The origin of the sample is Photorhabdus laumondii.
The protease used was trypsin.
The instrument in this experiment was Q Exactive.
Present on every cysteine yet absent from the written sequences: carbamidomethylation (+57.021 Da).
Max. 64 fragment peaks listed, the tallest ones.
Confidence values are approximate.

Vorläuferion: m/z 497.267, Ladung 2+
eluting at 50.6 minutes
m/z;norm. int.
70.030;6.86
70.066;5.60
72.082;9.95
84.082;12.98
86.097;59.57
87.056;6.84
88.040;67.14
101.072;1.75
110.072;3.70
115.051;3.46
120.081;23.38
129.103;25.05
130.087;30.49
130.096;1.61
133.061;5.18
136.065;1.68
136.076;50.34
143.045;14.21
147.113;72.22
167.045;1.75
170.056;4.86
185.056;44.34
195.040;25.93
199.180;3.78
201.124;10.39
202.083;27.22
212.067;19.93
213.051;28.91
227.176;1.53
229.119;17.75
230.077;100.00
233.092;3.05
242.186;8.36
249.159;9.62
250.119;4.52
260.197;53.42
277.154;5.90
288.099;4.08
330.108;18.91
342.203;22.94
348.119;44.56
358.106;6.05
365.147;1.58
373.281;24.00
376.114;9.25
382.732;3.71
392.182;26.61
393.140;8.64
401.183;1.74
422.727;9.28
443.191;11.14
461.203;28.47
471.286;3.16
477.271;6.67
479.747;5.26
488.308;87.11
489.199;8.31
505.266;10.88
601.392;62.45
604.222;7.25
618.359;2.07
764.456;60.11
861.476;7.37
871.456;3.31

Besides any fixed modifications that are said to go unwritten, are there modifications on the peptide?
None to report.

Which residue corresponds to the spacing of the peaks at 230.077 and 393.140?
The interval measures 163.063 and matches tyrosine (Y), residue mass 163.063.

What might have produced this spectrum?
DNYLDILK
Posterior probability: 99%

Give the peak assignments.
y1 at 147.113, y2 at 260.197, y3 at 373.281, y4 at 488.308, y5 at 601.392, y6 at 764.456, y6^2 at 382.732, b2 at 230.077, b3 at 393.140, y1-18 at 129.103, y1-17 at 130.087, y2-18 at 242.186, y4-17 at 471.286, y7-17 at 861.476, b2-18 at 212.067, b2-17 at 213.051, b3-17 at 376.114, b4-17 at 489.199, b5-17 at 604.222, a1 at 88.040, a2 at 202.083, a3 at 365.147, IL-28 internal at 199.180, LD-28 internal at 201.124, IL internal at 227.176, LD internal at 229.119, YL-28 internal at 249.159, YL internal at 277.154, LDI internal at 342.203, YLD internal at 392.182, YLDI internal at 505.266, imm(K-17) at 84.082, imm(L/I) at 86.097, imm(N) at 87.056, imm(Y) at 136.076

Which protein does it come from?
Cytosol non-specific dipeptidase (pepD, A0A6L9JLP9), residues 281 to 288.